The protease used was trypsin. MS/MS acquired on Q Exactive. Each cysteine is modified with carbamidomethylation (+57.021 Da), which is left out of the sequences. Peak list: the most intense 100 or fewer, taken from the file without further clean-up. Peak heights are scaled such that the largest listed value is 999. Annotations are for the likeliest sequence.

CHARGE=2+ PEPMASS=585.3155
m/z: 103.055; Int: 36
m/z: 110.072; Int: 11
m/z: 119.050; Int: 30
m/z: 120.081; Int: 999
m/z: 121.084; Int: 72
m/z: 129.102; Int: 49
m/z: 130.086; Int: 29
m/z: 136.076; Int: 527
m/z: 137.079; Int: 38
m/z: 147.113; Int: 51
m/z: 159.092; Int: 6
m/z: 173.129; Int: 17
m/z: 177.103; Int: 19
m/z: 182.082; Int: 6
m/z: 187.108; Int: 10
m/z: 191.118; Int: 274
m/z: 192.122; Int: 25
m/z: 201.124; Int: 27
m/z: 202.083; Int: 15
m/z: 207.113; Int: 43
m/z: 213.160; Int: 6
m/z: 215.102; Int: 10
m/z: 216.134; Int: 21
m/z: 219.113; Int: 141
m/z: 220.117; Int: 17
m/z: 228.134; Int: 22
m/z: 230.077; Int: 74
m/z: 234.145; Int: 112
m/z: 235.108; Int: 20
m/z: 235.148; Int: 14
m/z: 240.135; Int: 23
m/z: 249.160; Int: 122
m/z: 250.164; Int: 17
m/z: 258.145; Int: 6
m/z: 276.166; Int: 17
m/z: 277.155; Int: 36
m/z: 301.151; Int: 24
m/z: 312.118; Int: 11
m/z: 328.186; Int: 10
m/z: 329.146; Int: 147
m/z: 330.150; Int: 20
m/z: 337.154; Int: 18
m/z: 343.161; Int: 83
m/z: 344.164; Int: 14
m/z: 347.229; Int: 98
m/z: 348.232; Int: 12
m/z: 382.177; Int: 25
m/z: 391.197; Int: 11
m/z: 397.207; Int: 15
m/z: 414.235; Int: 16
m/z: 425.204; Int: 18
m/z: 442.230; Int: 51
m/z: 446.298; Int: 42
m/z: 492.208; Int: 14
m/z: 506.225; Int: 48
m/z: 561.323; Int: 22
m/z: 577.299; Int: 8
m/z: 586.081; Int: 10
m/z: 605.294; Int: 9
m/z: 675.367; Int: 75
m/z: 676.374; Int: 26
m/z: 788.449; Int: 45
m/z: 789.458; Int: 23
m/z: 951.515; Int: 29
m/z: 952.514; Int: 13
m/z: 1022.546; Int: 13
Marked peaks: 120.08 = immonium F, 121.08 = immonium F 13C, 129.10 = y1-H2O, 130.09 = y1-NH3, 136.08 = immonium Y, 137.08 = immonium Y 13C, 147.11 = y1, 173.13 = internal-LS-CO, 187.11 = internal-DV-CO, 191.12 = a2, 192.12 = a2 13C, 201.12 = internal-LS, 202.08 = internal-ND-CO, 207.11 = internal-AY-CO, 213.16 = internal-VL, 215.10 = internal-DV, 216.13 = y2-H2O, 219.11 = b2, 220.12 = b2 13C, 228.13 = internal-IN, 230.08 = internal-ND, 234.15 = y2, 235.11 = internal-AY, 235.15 = y2 13C, 249.16 = internal-YI-CO, 250.16 = internal-YI-CO 13C, 277.16 = internal-YI, 328.19 = internal-DVL, 329.15 = internal-NDV, 330.15 = internal-NDV 13C, 343.16 = internal-IND, 344.16 = internal-IND 13C, 347.23 = y3, 348.23 = y3 13C, 382.18 = b3, 391.20 = internal-YIN, 442.23 = internal-INDV, 446.30 = y4, 506.23 = internal-YIND, 561.32 = y5, 675.37 = y6, 676.37 = y6 13C, 788.45 = y7, 789.46 = y7 13C, 951.52 = y8, 952.51 = y8 13C, 1022.55 = y9
ID: FAYINDVLSK
Certainty: high, 99%
Mods: none | Formula: C55H84N12O16 | Mass error: +3.1 ppm | Share of listed intensity explained: 92% | Cleavages seen: 9 of 9 | Precursor neutral mass: 1168.616 Da